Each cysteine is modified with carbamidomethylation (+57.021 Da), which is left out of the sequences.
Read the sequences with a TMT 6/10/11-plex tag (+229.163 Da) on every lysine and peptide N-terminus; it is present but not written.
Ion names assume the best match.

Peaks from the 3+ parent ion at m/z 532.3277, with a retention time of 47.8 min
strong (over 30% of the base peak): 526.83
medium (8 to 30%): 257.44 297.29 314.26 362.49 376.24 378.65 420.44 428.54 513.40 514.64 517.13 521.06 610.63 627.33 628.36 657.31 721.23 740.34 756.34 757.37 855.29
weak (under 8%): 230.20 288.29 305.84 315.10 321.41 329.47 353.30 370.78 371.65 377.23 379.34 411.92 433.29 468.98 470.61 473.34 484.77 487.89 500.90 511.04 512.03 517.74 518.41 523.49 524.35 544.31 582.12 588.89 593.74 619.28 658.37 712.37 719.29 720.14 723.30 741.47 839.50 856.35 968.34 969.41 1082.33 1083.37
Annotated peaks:
257.44,y2++
314.26,y3++
376.24,y1
377.23,y1 iso1
378.65,b5++
420.44,y5++
428.54,b6++
473.34,b2
484.77,b7++
513.40,y2
544.31,b3
610.63,b9++
627.33,y3
628.36,y3 iso1
657.31,b4
658.37,b4 iso1
740.34,y4
741.47,y4 iso1
756.34,b5
757.37,b5 iso1
839.50,y5
Peptide candidates:
1) ENAIVVLNHK [almost certain]
Mods: only the fixed ones
Theoretical neutral mass: 1593.9608 Da
Precursor mass error: +0.3 ppm
Matched intensity: 43%
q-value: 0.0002
Protein's organism: Homo sapiens
Precursor neutral mass: 1593.961 Da
Order taken from the database: E1-N2

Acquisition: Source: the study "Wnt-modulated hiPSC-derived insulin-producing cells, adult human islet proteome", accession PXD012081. Sample organism: Homo sapiens. The sample: run type: fraction series; material: hiPSC-derived pancreatic endocrine cells and adult pancreatic islets (mixed in TMT pool); extract: basic pH reversed-phase peptide fraction. Digestion of the proteins employed trypsin. The measurements used Orbitrap Fusion as the mass spectrometer and CID for fragmentation. Fragments were measured at unit resolution, so match them within 0.5 m/z.